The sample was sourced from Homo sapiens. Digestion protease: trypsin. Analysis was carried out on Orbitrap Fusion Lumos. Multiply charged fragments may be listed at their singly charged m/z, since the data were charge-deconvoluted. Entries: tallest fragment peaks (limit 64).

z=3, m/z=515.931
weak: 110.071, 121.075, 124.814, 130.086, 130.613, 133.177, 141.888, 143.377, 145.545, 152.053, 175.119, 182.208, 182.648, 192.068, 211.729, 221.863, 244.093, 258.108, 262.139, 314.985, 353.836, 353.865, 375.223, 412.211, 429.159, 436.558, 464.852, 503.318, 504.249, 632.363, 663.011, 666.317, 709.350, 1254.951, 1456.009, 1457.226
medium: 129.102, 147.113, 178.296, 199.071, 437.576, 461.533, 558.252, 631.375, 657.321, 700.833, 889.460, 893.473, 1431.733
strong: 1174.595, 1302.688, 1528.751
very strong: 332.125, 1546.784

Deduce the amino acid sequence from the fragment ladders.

The precursor has m/z 515.931 and charge 3+, which gives a neutral mass of 1544.771 Da.

Starting from water plus a proton (19.018), the y series reads from the C-terminus:
y1 147.113: +128.095 = K
y2 262.139: +115.026 = D
y3 375.223: +113.084 = L/I
y4 503.318: +128.095 = K
y5 632.363: +129.045 = E
y7 889.460: +257.097 = a gap that fits A + W, or C(+57.02) + P, or E + Q (order open)
y ion 1174.595: +285.135 = a gap that fits E + R, or V + W (order open)
y ion 1302.688: +128.093 = K
y ion 1431.733: +129.045 = E
Delta mass, final y ion to intact peptide (MH+): 114.05 = N

b series | from N-terminus | start H+ (1.007):
b2 244.093: +243.086 = a gap that fits D + Q, or E + N, or G + W (order open)
b ion 558.252: +314.159 = a gap that fits K + W (order open)
b ion 657.321: +99.069 = V

b 558.252 plus y 1174.595 differs from the neutral mass plus two protons by 186.06 = a gap that fits W, or A + D, or E + G (order open)

The steps fix NEK[186.06 Da]V[257.097 Da]EKLDK, where a mass stands for residues that they leave open. Each L may be isoleucine.

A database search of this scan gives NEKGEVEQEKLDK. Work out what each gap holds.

GE accounts for the 186.06 gap (calc. 186.064).
EQ accounts for the 257.097 gap (calc. 257.101).
Its calculated mass is 1544.768 Da, and the precursor gives 1544.771.

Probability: 0.99
Assignments: 147.113 y(1)+ | 262.139 y(2)+ | 375.223 y(3)+ | 503.318 y(4)+ | 632.363 y(5)+ | 889.460 y(7)+ | 1174.595 y(10)+ | 1302.688 y(11)+ | 1431.733 y(12)+ | 244.093 b(2)+ | 558.252 b(5)+ | 657.321 b(6)+ | 129.102 y(1)-H2O+ | 130.086 y(1)-NH3+